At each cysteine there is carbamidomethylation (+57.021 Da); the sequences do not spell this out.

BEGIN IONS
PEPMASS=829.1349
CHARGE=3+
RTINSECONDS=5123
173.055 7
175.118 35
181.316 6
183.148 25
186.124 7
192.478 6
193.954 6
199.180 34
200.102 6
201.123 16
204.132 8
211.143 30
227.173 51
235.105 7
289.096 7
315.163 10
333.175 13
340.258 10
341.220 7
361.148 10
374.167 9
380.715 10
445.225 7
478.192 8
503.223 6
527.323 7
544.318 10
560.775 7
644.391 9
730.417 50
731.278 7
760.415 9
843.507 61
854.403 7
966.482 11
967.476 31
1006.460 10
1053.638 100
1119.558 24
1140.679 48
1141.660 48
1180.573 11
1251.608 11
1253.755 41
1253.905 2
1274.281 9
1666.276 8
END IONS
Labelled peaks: 175.118 y1, 544.318 y4, 730.417 y6, 843.507 y7, 1053.638 y9, 527.323 y9(2+), 1140.679 y10, 1253.755 y11, 227.173 b2, 340.258 b3, 760.415 b7, 1119.558 b10, 199.180 a2, 183.148 int PI-CO, 200.102 int QA, 201.123 int IS, 211.143 int PI, 289.096 int CQ, 315.163 int SVQ
Peptide matches:
#1 ILIYDAACQAIISPILSVQQLR	almost certain, 99%
Modified residues: only the fixed ones | Elemental formula: C112H189N29O32S | Mass error: +2.2 ppm | Explained intensity: 67% | Cleavages seen: 11 of 21 | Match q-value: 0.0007 | Precursor neutral mass: 2484.383 Da

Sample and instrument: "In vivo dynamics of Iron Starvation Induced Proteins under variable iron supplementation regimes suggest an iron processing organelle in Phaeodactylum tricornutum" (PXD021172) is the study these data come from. The origin of the sample is Phaeodactylum tricornutum. Conditions of this sample: material: cells. Protease for the digest: trypsin. The instrument in this experiment was Q Exactive Plus.